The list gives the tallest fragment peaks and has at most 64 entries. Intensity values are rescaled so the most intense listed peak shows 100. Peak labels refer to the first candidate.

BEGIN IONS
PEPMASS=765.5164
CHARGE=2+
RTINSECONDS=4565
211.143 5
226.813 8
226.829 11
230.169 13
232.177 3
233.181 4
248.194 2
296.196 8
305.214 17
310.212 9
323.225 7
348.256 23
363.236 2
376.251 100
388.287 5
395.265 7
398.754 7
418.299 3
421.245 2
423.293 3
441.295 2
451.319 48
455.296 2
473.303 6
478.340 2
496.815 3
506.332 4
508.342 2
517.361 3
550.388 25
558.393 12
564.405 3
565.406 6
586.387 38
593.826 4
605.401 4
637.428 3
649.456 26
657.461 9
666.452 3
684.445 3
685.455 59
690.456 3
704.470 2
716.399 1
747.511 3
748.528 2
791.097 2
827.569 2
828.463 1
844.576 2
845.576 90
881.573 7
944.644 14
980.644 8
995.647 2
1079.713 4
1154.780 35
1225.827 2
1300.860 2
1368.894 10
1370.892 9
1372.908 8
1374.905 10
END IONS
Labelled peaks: 211.143: PI internal | 296.196: VPV internal | 305.214: intact tag | 310.212: PIV internal | 348.256: a1 | 376.251: b1 | 395.265: VPVV internal | 423.293: y5++ | 451.319: y1 | 455.296: b2-H2O | 473.303: b2 | 506.332: PIVPV internal | 550.388: y2 | 558.393: a3 | 586.387: b3 | 605.401: PIVPVV internal | 649.456: y3 | 657.461: a4 | 685.455: b4 | 748.528: y4 | 845.576: y5 | 881.573: b6 | 944.644: y6 | 980.644: b7 | 1079.713: b8 | 1154.780: y8
Peptide: [TMTpro]-APIVPVVVK[TMTpro]
How sure: medium, 80%
Lower-ranked matches: [TMTpro]-APLVPVVVK[TMTpro], very low, 20%
The sequence fits with Ile and with Leu.
Observed mass: 1529.018 Da

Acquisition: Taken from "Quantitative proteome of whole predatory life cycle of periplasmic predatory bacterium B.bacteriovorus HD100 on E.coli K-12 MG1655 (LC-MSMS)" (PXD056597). Sample source (organism): Bdellovibrio bacteriovorus HD100. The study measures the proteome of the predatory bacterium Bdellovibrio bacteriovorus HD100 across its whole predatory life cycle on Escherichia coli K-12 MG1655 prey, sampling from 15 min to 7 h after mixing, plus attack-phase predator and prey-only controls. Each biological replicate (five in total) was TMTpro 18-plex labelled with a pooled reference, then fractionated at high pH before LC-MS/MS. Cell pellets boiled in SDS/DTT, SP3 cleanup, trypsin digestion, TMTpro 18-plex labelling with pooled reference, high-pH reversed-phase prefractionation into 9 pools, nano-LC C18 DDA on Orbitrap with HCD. Recorded for this sample: strain: HD100 and K-12 MG1655; material: cell pellet; genotype: wild type; medium: Ca/HEPES buffer. Enzyme: trypsin. Acquired on Orbitrap Fusion Lumos.